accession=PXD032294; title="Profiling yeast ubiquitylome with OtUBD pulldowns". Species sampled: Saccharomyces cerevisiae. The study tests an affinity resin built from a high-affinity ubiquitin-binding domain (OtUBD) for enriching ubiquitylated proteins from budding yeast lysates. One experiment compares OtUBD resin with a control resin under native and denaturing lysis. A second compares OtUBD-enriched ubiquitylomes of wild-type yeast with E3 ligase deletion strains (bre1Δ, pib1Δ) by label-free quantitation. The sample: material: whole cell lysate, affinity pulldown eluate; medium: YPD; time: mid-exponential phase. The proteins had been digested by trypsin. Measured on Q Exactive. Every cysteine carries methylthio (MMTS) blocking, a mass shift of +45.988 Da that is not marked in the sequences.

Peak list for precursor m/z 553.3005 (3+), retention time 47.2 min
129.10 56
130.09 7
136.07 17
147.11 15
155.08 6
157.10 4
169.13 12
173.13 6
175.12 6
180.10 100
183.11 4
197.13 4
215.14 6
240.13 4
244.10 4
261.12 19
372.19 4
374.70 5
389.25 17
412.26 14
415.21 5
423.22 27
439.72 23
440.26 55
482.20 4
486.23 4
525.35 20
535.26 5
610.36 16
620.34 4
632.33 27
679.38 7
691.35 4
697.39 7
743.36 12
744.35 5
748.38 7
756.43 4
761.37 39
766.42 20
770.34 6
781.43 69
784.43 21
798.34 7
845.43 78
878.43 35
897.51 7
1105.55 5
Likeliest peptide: RSPVIGSSLENEK[+114.0429]K
Estimated probability: 90%
Mods: a diglycine remnant of ubiquitin on K13 | Elemental formula: C69H120N22O25 | Calculated monoisotopic mass: 1656.8795 Da | Error: +0.1 ppm | Species: Saccharomyces cerevisiae | Measured neutral mass: 1656.880 Da
Interpreted peaks:
y1-H2O: 129.10
y1-NH3: 130.09
y1: 147.11
y5-H2O^2+: 372.19
y2: 389.25
a4: 412.26
b4: 440.26
b6: 610.36
y4: 632.33
b7-H2O: 679.38
b7: 697.39
y5-H2O: 743.36
a8: 756.43
y5: 761.37
b8-H2O: 766.42
b8: 784.43
b9: 897.51
y9: 1105.55